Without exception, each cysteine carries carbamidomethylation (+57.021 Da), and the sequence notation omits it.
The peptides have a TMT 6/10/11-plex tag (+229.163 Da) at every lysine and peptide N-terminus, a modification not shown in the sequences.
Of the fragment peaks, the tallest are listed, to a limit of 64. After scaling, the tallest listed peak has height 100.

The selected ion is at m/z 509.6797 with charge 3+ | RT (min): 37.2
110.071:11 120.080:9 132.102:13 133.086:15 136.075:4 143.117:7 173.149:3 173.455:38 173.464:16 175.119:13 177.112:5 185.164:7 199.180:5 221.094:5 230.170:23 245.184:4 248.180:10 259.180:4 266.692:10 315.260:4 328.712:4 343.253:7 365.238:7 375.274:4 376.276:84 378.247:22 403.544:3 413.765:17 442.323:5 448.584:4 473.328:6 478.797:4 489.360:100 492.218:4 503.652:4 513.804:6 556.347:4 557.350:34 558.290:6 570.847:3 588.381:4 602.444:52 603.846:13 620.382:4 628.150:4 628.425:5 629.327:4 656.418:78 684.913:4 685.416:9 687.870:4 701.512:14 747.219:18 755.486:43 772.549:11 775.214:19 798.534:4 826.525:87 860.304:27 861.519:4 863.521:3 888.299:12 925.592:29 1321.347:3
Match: LVDVVAVILK
Probability: 99%
Modified residues: only the fixed ones | Formula: C67[13C]8H133N13[15N]2O17 | Theoretical neutral mass: 1526.0213 Da | Precursor error: -2.6 ppm | Share of listed intensity explained: 59% | Cleavages seen: 9 of 9 | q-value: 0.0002 | From protein: Tubulin-specific chaperone D (TBCD, Q9BTW9) | Protein's organism: Homo sapiens | Residues the ladder does not order: none
Peak identities:
| m/z | ion |
|---|---|
| 376.276 | y(1) |
| 489.360 | y(2) |
| 245.184 | y(2)++ |
| 602.444 | y(3) |
| 701.512 | y(4) |
| 772.549 | y(5) |
| 343.253 | b(1) |
| 442.323 | b(2) |
| 557.350 | b(3) |
| 656.418 | b(4) |
| 755.486 | b(5) |
| 826.525 | b(6) |
| 925.592 | b(7) |
| 315.260 | a(1) |
| 628.425 | a(4) |
| 798.534 | a(6) |
| 230.170 | intact tag |

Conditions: Source species: Homo sapiens. Sample conditions: material: sperm from semen; clinical group: normal. The peptides come from proteins digested with trypsin. Fragmentation: HCD; instrument: Orbitrap Fusion.